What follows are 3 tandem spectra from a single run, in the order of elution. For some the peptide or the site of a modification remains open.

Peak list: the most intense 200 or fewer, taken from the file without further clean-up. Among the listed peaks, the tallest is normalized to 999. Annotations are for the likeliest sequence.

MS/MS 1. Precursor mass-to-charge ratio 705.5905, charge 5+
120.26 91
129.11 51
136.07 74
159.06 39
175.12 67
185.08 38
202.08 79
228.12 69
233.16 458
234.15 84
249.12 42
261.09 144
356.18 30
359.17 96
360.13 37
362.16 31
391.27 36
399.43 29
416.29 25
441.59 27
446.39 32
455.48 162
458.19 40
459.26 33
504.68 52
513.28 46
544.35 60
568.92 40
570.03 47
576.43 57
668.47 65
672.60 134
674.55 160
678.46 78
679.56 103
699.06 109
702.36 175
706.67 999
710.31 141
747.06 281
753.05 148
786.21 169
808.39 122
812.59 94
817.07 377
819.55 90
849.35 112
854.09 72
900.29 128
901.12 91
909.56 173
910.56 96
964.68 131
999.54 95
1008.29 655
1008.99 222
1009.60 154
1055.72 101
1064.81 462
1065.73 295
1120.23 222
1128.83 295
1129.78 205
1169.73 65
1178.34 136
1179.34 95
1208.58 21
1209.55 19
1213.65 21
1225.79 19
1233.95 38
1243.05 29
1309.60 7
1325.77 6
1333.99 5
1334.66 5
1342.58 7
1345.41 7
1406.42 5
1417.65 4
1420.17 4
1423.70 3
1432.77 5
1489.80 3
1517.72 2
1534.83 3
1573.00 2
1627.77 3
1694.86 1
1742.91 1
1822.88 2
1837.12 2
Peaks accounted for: y1 +R at 175.12; y3 +QL at 416.29; y4 +Q at 544.35; y7^2 +EEI at 458.19; y14^2 at 900.29; y15^2 +E at 964.68; y16^2 +S at 1008.29; y16^3 at 672.60; y17^2 +L at 1064.81; y17^3 at 710.31; y18^2 +Q at 1128.83; y18^3 at 753.05; y19^2 +V at 1178.34; b2 +LF at 261.09; b3 +T at 362.16; b10 at 1169.73; b12^2 +VQ at 699.06; y17-18^2 at 1055.72; a2 at 233.16; y6 or y19^3 at 786.21; parent-18^5 at 702.36; imm. F at 120.26
Top hit: LFTTVRPLIQVQLSEEQIRNKDEEIQQLR
Match probability: 0.99
Other contenders: -
Formula: C154H259N45O49

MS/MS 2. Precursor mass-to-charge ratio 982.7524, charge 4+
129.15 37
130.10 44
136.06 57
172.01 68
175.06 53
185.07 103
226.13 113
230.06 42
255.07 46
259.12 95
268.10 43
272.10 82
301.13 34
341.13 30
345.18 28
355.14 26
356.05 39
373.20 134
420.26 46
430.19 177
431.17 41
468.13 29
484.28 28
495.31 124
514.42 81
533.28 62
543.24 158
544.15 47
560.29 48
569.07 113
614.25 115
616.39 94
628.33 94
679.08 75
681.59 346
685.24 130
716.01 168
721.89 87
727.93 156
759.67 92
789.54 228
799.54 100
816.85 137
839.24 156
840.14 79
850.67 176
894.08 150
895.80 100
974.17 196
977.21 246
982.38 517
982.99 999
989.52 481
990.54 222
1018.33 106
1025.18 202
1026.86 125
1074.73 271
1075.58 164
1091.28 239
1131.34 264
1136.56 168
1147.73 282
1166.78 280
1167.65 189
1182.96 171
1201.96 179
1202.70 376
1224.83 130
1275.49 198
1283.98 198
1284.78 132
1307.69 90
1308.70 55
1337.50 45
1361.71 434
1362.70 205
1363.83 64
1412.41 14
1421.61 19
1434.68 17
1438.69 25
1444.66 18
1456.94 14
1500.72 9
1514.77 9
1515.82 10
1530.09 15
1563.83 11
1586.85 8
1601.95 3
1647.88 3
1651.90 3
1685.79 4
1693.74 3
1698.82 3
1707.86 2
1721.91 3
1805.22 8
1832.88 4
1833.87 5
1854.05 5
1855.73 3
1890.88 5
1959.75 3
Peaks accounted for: y1 +R at 175.06; y4 +SAS at 420.26; y5 +L at 533.28; y9 at 989.52; y9^2 at 495.31; y10 +F at 1136.56; y10^2 at 569.07; y12 +PQ at 1361.71; y12^2 at 681.59; y14 +TT at 1563.83; y20^2 at 1131.34; y26^2 at 1434.68; b18^2 at 1026.86; b18^3 at 685.24; b19^2 +Q at 1091.28; b19^3 at 727.93; b20^2 +I at 1147.73; b21^2 +A at 1182.96; b23^2 +TT at 1283.98; y6-18 at 628.33; y13-18 at 1444.66; b2-18 at 255.07; b22-18^2 at 1224.83; a3 at 373.20; y9 iso1 at 990.54; y12 iso1 at 1362.70
Top hit: (ac)-TEQMTLRGTLKGHNGWVTQIATTPQFPDMILSASR
Match probability: 0.80
Other contenders: TEQMTLRGTLK(ac)GHNGWVTQIATTPQFPDMILSASR (confidence 0.10)
The fragments leave the site open.

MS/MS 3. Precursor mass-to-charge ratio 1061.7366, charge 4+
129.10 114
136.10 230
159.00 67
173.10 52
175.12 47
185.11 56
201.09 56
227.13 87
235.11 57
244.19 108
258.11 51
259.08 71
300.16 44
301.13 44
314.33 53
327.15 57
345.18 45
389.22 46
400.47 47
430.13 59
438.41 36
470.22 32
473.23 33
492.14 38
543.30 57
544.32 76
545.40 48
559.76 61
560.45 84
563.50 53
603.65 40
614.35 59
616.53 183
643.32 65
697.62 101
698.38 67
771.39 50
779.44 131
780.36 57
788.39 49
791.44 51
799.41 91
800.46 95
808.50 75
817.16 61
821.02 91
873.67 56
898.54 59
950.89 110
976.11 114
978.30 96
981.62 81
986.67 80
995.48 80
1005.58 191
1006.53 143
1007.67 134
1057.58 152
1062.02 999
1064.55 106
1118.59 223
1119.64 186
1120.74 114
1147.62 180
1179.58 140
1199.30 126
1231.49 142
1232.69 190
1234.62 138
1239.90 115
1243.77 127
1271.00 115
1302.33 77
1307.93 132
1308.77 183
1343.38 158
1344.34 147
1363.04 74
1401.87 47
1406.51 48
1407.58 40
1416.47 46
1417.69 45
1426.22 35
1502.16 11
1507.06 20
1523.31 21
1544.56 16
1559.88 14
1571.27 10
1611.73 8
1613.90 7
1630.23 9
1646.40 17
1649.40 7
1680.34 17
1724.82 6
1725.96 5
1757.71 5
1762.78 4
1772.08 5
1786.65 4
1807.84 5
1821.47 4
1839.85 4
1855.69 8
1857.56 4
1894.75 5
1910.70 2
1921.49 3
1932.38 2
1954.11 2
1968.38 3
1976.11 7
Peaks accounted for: y2 +PK at 244.19; y3 +T at 345.18; y3^2 at 173.10; y7^2 at 389.22; y17 at 1839.85; y23^2 at 1308.77; y25^3 +YA at 950.89; y26^2 +Y at 1507.06; b2 +HP at 235.11; b6 at 779.44; b8 +PE at 1005.58; b9 +L at 1118.59; b9^2 at 559.76; b10 +L at 1231.49; b10^2 at 616.53; b14 at 1757.71; y1-18 at 129.10; y3-18 at 327.15; y5-18 at 543.30; parent-18^4 at 1057.58; imm. Y at 136.10; b6 iso1 at 780.36; b8 iso1 at 1006.53; b9 iso1 at 1119.64
Top hit: HPYFYAPELLYYAEQYNEILTQCCAEADKESCLTPK
Match probability: 0.90
Other contenders: -
Formula: C192H279N43O60S3

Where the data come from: Species of origin: Mus musculus. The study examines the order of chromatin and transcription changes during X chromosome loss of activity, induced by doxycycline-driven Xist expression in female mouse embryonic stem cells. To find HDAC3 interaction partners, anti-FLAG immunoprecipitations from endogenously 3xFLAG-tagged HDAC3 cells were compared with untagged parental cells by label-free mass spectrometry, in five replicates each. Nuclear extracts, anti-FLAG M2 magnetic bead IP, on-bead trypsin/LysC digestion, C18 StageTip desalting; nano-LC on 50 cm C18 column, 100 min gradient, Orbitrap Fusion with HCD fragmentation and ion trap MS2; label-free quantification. Recorded for this sample: strain: TX1072 female embryonic stem cell line or derived clone; material: embryonic stem cell nuclear extract; extract: anti-FLAG immunoprecipitation, on-bead digest. The enzyme used for digestion was trypsin. Fragment spectra were generated by HCD and measured on Orbitrap Fusion. Fragment tolerance: 0.5 m/z.